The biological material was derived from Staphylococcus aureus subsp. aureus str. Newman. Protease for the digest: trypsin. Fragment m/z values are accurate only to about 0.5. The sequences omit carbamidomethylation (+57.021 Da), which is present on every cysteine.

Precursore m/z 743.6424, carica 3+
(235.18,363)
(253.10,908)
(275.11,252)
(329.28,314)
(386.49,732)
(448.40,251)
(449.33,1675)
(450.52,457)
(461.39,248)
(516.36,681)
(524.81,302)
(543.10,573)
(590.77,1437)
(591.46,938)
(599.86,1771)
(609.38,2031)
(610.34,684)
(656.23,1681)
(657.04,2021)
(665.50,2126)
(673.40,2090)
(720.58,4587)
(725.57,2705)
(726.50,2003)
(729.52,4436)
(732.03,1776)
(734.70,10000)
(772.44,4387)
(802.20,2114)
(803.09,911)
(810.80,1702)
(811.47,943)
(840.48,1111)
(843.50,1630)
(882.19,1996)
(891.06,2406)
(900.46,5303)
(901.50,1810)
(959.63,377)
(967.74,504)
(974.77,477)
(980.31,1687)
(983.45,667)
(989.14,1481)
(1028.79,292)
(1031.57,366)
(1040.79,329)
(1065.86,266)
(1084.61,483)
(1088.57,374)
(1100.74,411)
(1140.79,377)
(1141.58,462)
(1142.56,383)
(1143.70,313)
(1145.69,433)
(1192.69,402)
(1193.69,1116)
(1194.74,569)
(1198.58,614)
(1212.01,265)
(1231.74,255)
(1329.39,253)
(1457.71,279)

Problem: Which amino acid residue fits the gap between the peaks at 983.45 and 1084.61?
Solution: The two peaks differ by 101.16; this matches threonine (T), residue mass 101.05.

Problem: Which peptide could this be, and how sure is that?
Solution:
1. AFDHDEGPNTGGMGAYCPVPH [99%]

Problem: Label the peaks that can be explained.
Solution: {"253.10": "y2+", "449.33": "y4+", "609.38": "y5+", "772.44": "y6+", "843.50": "y7+", "900.46": "y8+", "1031.57": "y9+", "516.36": "y9++", "1088.57": "y10+", "1145.69": "y11+", "983.45": "b9+", "1084.61": "b10+", "1141.58": "b11+", "1198.58": "b12+", "599.86": "b12++", "665.50": "b13++", "810.80": "b16++", "891.06": "b17++", "989.14": "b19++", "235.18": "y2-H2O+", "590.77": "b12-H2O++", "882.19": "b17-H2O++", "729.52": "y14++ or b15++", "802.20": "b16-H2O++ or b16-NH3++", "980.31": "b19-H2O++ or b19-NH3++", "450.52": "y4+ 13C", "610.34": "y5+ 13C", "901.50": "y8+ 13C", "1142.56": "b11+ 13C"}

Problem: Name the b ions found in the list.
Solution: b9, b10, b11, b12, b13, b16, b17 and b19.